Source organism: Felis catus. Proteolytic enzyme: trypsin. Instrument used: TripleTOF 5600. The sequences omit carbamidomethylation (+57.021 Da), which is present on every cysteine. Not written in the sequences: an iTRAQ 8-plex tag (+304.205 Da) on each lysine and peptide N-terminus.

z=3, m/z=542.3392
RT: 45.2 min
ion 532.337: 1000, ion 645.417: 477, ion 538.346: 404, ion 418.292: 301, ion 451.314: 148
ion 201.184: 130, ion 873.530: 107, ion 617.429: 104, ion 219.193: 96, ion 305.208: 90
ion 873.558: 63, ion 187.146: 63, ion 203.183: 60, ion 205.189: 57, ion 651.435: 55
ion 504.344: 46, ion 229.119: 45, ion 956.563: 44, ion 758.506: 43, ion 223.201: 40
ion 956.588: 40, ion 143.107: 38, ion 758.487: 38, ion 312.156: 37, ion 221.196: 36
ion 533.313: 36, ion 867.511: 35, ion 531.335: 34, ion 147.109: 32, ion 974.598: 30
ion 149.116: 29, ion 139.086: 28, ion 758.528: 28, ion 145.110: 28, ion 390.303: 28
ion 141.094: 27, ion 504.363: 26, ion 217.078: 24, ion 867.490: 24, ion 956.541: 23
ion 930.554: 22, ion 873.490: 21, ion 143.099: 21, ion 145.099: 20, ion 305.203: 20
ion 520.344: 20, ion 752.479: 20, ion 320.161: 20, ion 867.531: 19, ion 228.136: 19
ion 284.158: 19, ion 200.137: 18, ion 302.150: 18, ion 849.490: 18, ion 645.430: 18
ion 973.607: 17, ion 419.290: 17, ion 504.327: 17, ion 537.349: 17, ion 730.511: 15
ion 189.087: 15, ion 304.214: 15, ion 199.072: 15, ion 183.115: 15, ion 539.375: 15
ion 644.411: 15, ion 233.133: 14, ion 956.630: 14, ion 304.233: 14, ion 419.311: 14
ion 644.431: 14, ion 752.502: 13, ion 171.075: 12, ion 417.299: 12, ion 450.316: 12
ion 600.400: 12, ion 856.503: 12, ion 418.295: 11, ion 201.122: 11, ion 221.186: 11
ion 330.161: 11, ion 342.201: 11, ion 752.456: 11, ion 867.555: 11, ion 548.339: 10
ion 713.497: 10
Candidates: {"LNILDTLSK": "high"}
Chemical formula: C59[13C]14H129N17[15N]2O21
Calculated monoisotopic mass: 1624.0021 Da
Precursor mass error: -3.9 ppm
Source protein: 26S proteasome non-ATPase regulatory subunit 2 (PSMD2, A0ABI7YNY0)
Residues: 689-697
Organism: Felis catus
Ion assignments: 201.122 (int LS) | 229.119 (int LD) | 342.201 (int ILD) | 390.303 (a1) | 418.295 (b1) | 451.314 (y1) | 504.344 (a2) | 520.344 (y2-H2O) | 532.337 (b2) | 538.346 (y2) | 617.429 (a3) | 645.430 (b3) | 651.435 (y3) | 730.511 (a4) | 752.479 (y4) | 758.506 (b4) | 849.490 (y5-H2O) | 856.503 (b5-NH3) | 867.511 (y5) | 873.530 (b5) | 956.563 (b6-H2O)